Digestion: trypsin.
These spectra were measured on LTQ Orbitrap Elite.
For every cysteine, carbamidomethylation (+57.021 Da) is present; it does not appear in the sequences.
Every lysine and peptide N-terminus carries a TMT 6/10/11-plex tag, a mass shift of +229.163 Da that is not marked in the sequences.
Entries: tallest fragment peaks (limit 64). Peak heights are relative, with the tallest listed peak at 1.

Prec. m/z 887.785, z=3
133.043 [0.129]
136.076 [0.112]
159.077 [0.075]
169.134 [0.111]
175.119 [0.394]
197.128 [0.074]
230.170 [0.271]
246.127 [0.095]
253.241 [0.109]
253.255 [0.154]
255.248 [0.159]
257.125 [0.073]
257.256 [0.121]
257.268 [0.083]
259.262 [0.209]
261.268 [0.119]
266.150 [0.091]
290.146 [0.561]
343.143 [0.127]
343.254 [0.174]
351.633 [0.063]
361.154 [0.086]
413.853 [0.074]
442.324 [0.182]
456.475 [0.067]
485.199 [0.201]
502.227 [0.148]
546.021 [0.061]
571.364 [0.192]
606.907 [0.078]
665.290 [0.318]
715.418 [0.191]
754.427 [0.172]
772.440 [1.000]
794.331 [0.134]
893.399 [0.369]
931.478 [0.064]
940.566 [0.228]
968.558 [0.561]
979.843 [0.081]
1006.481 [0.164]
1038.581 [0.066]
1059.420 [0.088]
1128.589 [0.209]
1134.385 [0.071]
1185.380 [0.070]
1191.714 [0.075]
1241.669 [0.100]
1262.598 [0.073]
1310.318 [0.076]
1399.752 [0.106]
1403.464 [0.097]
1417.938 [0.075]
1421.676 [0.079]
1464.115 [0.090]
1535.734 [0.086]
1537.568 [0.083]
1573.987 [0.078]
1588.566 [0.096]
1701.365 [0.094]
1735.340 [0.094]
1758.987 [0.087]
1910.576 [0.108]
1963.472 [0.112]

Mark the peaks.
y1 +R 175.119
y2 +D 290.146
y4 +PD 502.227
y5 +Y 665.290
y6 +E 794.331
y7 +V 893.399
y8 +L 1006.481
y10 +QQ 1262.598
b1 +L 343.254
b2 +V 442.324
b3 +E 571.364
b5 +GS 715.418
b6 +G 772.440
b8 +PV 968.558
b9 +C 1128.589
b10 +L 1241.669
b12 +SA 1399.752
y4-NH3 485.199
b6-H2O 754.427
a8 940.566
SA internal 159.077
PV-CO internal 169.134
PV internal 197.128
QQ internal 257.125
CLS-H2O internal 343.143
CLS internal 361.154
immonium C(cam) 133.043
immonium Y 136.076
tag ion 230.170

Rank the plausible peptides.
{"LVEGSGPVCLSAQQLVEYPDDR": "99%"}

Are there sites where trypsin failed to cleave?
None were missed.

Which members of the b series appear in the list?
b1, b2, b3, b5, b6, b8, b9, b10 and b12.

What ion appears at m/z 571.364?
You are looking at b3 at m/z 571.364, which corresponds to the first 3 residues (LVE), charge 1+.